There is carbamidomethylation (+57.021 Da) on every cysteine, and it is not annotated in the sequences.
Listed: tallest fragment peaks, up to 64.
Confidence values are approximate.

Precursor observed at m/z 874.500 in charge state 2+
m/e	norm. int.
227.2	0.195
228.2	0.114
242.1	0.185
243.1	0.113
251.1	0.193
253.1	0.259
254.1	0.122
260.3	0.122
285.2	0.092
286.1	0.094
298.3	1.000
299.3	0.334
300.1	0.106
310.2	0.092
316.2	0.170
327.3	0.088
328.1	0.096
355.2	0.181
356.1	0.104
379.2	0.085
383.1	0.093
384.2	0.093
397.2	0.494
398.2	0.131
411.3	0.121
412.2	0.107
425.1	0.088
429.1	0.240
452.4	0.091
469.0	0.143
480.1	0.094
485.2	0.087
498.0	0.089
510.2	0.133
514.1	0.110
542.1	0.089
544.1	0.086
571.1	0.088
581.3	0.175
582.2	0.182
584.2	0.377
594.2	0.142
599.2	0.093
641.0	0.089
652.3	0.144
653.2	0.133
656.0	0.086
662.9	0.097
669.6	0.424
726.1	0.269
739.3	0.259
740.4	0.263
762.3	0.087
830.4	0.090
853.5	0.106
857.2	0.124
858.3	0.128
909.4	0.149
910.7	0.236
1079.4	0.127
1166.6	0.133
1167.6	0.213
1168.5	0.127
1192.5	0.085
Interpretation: AIIIGGGPCGLSAAIHLK, near certain, 99%
Formula: C78H134N22O21S
Theoretical neutral mass: 1746.9815 Da
Matched intensity: 43%
Cleavages seen: 11 of 17
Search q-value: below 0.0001
From protein: Bacilliredoxin reductase Bdr (bdr, P50736)
Position in protein: 6-23
Order not fixed by the main ion series: A1-I3, P8-C9, G10-L11, L17-K18
Fragment assignments: 298.3 = b3+ | 397.2 = y3+ | 669.6 = y14++ | 584.2 = y11++ | 739.3 = y7+ | 1167.6 = b13+ | 242.1 = y2-H2O+ | 582.2 = b7+ | 581.3 = y5+ | 909.4 = y9+ | 652.3 = y6+ | 1166.6 = y11+ | 510.2 = y4+ | 398.2 = y3+ isotope | 1168.5 = b13+ isotope | 260.3 = y2+ | 411.3 = b4+ | 641.0 = y13++ | 379.2 = y3-H2O+

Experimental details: Taxonomy: Bacillus subtilis subsp. subtilis NCIB 3610 = ATCC 6051 = DSM 10. The sample: strain: NCIB 3610; material: pellicle biofilm cells; time: 32 h. Enzymatic digestion was performed using trypsin. These are HCD spectra. Fragment masses are of low resolution, good to about 0.5 m/z.